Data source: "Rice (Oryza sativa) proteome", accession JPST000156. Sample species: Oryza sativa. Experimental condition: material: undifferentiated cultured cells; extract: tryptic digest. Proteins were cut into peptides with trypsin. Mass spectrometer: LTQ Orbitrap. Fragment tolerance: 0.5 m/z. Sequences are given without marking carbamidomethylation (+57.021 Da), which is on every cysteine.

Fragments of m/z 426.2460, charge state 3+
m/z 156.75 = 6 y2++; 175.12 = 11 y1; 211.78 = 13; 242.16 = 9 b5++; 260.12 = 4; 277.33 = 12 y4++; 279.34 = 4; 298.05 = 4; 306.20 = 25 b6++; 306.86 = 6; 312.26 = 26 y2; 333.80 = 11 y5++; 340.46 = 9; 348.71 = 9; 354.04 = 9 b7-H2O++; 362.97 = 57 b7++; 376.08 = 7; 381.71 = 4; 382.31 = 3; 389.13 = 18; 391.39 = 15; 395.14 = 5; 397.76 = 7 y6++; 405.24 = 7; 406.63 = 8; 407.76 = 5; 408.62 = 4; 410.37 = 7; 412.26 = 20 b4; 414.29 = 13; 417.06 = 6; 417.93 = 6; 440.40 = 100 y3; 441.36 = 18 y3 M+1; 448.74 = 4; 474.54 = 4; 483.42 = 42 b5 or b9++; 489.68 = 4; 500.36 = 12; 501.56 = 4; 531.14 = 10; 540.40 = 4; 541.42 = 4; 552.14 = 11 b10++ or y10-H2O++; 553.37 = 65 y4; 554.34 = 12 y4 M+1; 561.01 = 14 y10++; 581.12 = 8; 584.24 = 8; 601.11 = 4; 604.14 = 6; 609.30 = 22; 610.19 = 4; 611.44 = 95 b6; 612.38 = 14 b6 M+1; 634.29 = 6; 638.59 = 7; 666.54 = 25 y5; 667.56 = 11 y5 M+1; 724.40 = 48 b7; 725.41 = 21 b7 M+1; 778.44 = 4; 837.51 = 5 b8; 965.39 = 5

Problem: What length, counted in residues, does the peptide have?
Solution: It has 11 residues.

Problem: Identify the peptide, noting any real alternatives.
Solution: RPSAAQLLQHR (confidence 99%)

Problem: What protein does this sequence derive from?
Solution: mitogen-activated protein kinase kinase (Os02g0787300, Q0DWY3), residues 373 to 383; the same sequence is also encoded elsewhere (other genes: 2).